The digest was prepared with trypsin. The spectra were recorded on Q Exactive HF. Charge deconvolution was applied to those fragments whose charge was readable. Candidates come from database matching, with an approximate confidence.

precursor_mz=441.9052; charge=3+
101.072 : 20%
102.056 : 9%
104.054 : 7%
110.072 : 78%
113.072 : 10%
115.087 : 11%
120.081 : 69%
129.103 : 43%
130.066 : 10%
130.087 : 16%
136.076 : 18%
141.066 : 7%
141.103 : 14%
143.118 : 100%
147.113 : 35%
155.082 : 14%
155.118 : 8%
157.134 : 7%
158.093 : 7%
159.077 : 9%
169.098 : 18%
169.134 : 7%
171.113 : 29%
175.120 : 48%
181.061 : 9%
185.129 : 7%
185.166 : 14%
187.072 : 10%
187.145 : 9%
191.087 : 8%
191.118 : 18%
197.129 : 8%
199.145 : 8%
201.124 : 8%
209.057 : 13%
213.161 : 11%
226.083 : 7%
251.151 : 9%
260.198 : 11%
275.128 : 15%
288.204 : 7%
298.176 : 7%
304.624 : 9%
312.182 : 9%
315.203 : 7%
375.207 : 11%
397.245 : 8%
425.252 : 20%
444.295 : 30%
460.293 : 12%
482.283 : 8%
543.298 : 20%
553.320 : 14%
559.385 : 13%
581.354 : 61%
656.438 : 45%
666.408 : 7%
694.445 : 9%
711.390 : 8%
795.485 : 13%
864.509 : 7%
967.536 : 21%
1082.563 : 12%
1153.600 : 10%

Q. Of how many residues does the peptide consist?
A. It contains 13 residues.

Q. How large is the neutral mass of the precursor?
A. Subtract 1.00728 from the m/z and multiply the result by 3: 1322.694 Da.

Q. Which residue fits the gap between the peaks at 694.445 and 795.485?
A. The difference is 101.040, which corresponds to threonine (T), residue mass 101.048.

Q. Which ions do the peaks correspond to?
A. y1 at 175.120, y2 at 288.204, y4 at 444.295, y5 at 581.354, y6 at 694.445, y7 at 795.485, y9 at 967.536, y10 at 1082.563, y11 at 1153.600, b2 at 171.113, y1-NH3 at 158.093, a2 at 143.118, imm. H at 110.072

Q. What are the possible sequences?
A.
1. AVADGDTIHGVIR, 99%

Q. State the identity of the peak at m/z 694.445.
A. That peak, m/z 694.445, is y6: the last 6 residues (IHGVIR), charge 1+.

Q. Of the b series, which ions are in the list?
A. b2.

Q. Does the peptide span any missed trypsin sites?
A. None.

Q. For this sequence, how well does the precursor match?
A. Calculated m/z 441.9054 implies an error of -0.4 ppm.